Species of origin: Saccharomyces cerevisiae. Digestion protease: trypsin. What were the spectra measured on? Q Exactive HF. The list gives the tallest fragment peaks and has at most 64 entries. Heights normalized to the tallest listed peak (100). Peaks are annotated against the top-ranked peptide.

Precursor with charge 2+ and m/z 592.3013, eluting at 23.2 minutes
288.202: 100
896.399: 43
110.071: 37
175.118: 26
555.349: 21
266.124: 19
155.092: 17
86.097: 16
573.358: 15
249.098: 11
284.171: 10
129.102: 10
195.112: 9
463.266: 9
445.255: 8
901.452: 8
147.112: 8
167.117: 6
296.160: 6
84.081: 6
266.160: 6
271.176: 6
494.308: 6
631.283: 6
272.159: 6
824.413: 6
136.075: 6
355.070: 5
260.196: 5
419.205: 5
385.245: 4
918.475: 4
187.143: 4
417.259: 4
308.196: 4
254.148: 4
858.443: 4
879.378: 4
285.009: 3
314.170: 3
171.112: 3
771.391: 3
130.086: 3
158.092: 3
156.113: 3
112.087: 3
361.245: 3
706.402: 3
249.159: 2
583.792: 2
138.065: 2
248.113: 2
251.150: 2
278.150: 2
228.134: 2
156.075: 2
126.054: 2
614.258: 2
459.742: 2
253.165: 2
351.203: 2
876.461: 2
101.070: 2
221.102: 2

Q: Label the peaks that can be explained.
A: 175.118 y1 | 288.202 y2 | 706.402 y5 | 918.475 y7 | 459.742 y7++ | 266.124 b2 | 896.399 b7 | 158.092 y1-NH3 | 271.176 y2-NH3 | 901.452 y7-NH3 | 248.113 b2-H2O | 249.098 b2-NH3 | 879.378 b7-NH3 | 583.792 precursor-NH3++ | 419.205 int. DRF | 631.283 int. PDRFD | 86.097 Imm-L/I | 101.070 Imm-Q | 110.071 Imm-H | 112.087 Imm-R-NH3

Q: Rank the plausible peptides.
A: HQPDRFDIR - near certain

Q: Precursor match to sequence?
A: m/z calculated: 592.3020. Resulting error: -1.1 ppm.

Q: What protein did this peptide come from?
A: Phospholipid:diacylglycerol acyltransferase (LRO1, P40345), residues 602 to 610.

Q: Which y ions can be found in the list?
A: y1, y2, y5 and y7.